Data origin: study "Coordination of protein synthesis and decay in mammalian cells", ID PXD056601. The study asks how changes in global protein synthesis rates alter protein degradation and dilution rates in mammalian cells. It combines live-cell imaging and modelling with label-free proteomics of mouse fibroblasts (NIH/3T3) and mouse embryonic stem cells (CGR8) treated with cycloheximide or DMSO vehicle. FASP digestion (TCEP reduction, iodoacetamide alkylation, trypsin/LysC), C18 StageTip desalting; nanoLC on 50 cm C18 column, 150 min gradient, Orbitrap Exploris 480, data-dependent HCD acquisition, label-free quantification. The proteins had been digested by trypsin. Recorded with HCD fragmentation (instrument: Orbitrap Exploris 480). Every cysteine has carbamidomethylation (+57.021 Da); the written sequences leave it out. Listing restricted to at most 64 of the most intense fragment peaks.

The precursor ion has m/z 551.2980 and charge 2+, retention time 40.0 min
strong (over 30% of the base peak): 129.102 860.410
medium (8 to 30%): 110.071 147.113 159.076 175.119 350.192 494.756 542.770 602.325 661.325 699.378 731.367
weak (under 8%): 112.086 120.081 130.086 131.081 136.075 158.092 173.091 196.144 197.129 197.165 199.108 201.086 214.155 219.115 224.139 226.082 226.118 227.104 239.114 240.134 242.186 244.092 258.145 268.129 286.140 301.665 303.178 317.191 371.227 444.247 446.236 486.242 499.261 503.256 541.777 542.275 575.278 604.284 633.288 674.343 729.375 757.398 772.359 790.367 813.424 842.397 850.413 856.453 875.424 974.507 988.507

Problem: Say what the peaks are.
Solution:
Imm-R-NH3	112.09
y1-NH3+	158.09
y1+	175.12
b2+	242.19
int(EGV-H2O)	268.13
int(EGV)	286.14
y3+	317.19
b3+	371.23
y4+	446.24
y9-NH3++	486.24
y9++	494.76
y5+	575.28
y6+	674.34
y7+	731.37
y8-H2O+	842.40
y8+	860.41
y9+	988.51

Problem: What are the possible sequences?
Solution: {"IKEGVEEAAR": 0.99}

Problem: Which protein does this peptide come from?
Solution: Mitochondrial import inner membrane translocase subunit TIM44 (Timm44, O35857), residues 145 to 154.